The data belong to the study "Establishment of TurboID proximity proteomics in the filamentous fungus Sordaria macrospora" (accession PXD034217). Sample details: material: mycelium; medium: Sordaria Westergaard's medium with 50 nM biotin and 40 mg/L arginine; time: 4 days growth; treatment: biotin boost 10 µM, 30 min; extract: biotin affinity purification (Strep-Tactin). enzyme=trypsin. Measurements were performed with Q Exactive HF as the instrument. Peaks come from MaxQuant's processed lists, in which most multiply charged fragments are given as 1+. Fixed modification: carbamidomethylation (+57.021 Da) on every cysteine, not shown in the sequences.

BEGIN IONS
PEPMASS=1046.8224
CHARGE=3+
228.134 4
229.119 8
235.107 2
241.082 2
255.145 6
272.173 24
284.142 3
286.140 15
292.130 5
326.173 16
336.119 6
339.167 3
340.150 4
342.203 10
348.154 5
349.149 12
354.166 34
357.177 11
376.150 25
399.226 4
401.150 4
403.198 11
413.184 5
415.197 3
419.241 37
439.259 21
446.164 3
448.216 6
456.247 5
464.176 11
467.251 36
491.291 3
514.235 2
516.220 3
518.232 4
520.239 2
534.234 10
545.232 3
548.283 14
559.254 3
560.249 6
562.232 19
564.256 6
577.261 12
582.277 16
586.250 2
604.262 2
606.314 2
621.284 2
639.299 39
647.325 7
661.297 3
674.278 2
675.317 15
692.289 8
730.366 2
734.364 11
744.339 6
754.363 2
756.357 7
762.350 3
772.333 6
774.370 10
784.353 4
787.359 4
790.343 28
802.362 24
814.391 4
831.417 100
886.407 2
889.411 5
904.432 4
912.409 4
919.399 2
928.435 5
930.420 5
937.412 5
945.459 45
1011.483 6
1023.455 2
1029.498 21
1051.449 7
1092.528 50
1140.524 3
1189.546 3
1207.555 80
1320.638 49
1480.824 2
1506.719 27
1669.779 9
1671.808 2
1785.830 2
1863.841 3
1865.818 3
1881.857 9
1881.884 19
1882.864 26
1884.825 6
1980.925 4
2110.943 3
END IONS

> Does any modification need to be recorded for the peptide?
Yes, it carries cyclisation to pyroglutamate on the N-terminus.

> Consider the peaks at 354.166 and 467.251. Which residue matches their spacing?
Spacing 113.085 -> leucine or isoleucine (L/I), residue mass 113.084.

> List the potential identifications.
(-17.03)-QEIIDGYQVEVPDYWLDFNPWEFPR
Reliability: high, 99%
Other possibilities: none

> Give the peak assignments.
228.134,int(QV)
229.119,int(ID)
241.082,b(2)
255.145,y(2)-NH3
272.173,y(2)
284.142,int(PW)
286.140,int(IDG)
292.130,int(YQ)
326.173,a(3)
336.119,int(DGY)
339.167,int(QVE-H2O)
342.203,int(IID)
349.149,int(GYQ)
354.166,b(3)
357.177,int(QVE)
376.150,int(PDY)
399.226,int(IIDG)
413.184,int(PWE)
415.197,int(WLD)
419.241,y(3)
439.259,a(4)
448.216,int(GYQV)
456.247,int(QVEV)
464.176,int(DGYQ)
467.251,b(4)
520.239,int(YQVE)
548.283,y(4)
560.249,int(PWEF)
562.232,int(PDYW)
582.277,b(5)
621.284,b(6)-H2O
639.299,b(6)
675.317,int(PDYWL)
734.364,y(5)
774.370,a(7)
784.353,b(7)-H2O
790.343,int(PDYWLD)
802.362,b(7)
814.391,y(6)-NH3
831.417,y(6)
912.409,b(8)-H2O
928.435,y(7)-NH3
930.420,b(8)
945.459,y(7)
1011.483,b(9)-H2O
1029.498,b(9)
1092.528,y(8)
1140.524,b(10)-H2O
1189.546,y(9)-H2O
1207.555,y(9)
1320.638,y(10)
1506.719,y(11)
1669.779,y(12)
1863.841,y(14)-H2O
1881.857,y(14)
1980.925,y(15)

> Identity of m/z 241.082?
m/z 241.082 corresponds to b(2), i.e. the first 2 residues (QE), charge 1+.

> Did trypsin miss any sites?
No missed cleavages.

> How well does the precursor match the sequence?
Since the calculated m/z is 1046.8222, the error works out to +0.2 ppm.

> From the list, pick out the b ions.
b2, b3, b4, b5, b6, b7, b8 and b9.